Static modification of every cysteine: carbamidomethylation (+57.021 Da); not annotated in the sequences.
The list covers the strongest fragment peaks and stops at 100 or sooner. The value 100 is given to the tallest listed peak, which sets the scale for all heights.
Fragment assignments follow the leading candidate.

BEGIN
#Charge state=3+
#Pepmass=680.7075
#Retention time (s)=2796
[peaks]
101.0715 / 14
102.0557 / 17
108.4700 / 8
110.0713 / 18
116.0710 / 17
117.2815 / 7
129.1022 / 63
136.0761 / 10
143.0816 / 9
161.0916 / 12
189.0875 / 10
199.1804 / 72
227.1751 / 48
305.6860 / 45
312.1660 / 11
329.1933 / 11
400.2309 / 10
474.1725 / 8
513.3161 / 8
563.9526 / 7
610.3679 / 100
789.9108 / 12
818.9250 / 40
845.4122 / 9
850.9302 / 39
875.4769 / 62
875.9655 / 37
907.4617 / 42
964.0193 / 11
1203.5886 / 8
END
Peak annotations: 102.0557: Imm-E; 136.0761: Imm-Y; 199.1804: a2; 227.1751: b2; 305.6860: y6^2+; 312.1660: y3-NH3; 329.1933: y3; 400.2309: y4; 513.3161: y5; 610.3679: y6; 850.9302: y15^2+; 875.4769: y16-CH4SO^2+; 907.4617: y16^2+; 964.0193: y17^2+
Top candidate: ILIYNRPNM(ox)EAVPLAPGR (prob. 90%)
Modified residues: oxidation on M9
Formula: C91H150N26O25S
Theoretical neutral mass: 2039.0986 Da
Explained intensity: 63%
Protein match: Acyl-CoA synthetase short-chain family member 3, mitochondrial (ACSS3, Q9H6R3)
Taxon: Homo sapiens
Order not shown by the fragments: Y4-V12, P16-R18

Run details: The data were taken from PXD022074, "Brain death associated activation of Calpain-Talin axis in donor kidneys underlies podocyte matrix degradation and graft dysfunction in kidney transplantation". Organism: Homo sapiens. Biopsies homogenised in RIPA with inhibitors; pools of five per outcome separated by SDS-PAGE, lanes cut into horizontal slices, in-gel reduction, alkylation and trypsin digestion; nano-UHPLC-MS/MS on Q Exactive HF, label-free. Sample conditions: run type: fraction series; material: kidney cortex biopsy, pooled; fraction: gel slice 10. Protease for the digest: trypsin. For these measurements the instrument was Q Exactive HF.